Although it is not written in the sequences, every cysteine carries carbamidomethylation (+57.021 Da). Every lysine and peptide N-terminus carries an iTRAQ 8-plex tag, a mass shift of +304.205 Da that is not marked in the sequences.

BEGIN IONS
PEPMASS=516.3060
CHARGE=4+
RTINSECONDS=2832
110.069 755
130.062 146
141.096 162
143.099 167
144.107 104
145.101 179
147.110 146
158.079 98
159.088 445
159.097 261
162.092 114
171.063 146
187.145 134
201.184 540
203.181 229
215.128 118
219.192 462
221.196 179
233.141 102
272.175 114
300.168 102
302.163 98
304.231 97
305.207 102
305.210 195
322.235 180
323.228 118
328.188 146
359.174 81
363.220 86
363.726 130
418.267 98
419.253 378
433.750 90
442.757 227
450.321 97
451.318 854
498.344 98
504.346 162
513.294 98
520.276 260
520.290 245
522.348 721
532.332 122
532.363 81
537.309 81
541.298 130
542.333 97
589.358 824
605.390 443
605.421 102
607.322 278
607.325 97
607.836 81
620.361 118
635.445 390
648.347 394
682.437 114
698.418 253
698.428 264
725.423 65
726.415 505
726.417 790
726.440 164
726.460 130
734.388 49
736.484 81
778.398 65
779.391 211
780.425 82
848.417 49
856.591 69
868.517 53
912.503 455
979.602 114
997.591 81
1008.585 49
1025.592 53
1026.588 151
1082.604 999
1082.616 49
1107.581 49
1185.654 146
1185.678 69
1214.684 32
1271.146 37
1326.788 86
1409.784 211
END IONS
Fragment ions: imm H at 110.069; cleaved tag at 305.210; b1 at 419.253; y1 at 451.318; a2 at 504.346; b6 2+ at 513.294; y2 at 522.348; b2 at 532.332; b3 at 589.358; b8 2+ at 607.325; y3 at 635.445; a4 at 698.428; b4 at 726.417; y4 at 736.484; b5 at 912.503; a6 at 997.591; b6 at 1025.592; b7 at 1082.604; b10-H2O at 1409.784
Interpretation: NLGHWLGMITLAK - 99%
Formula: C81[13C]14H156N24[15N]2O22S; Mass error: -3.4 ppm; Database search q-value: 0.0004; Protein match: CCR4-NOT transcription complex subunit 1 (Cnot1, Q6ZQ08); Protein's organism: Mus musculus; Precursor neutral mass: 2061.195 Da

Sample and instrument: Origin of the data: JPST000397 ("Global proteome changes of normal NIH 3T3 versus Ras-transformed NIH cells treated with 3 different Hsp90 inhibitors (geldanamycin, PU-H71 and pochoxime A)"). The sample material stems from Mus musculus. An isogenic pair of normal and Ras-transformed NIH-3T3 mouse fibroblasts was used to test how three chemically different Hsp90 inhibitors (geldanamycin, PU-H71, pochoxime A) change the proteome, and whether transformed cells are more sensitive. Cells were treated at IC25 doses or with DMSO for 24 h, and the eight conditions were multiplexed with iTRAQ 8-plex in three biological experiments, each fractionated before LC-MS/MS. Sample details: material: cultured fibroblast cells; time: 24 h treatment; medium: DMEM with 10% fetal bovine serum; mixed in run: normal NIH-3T3 and Ras-transformed NIH-3T3 cells treated with vehicle (DMSO), geldanamycin, PU-H71 or pochoxime A. Digest: trypsin. Source instrument: TripleTOF 5600.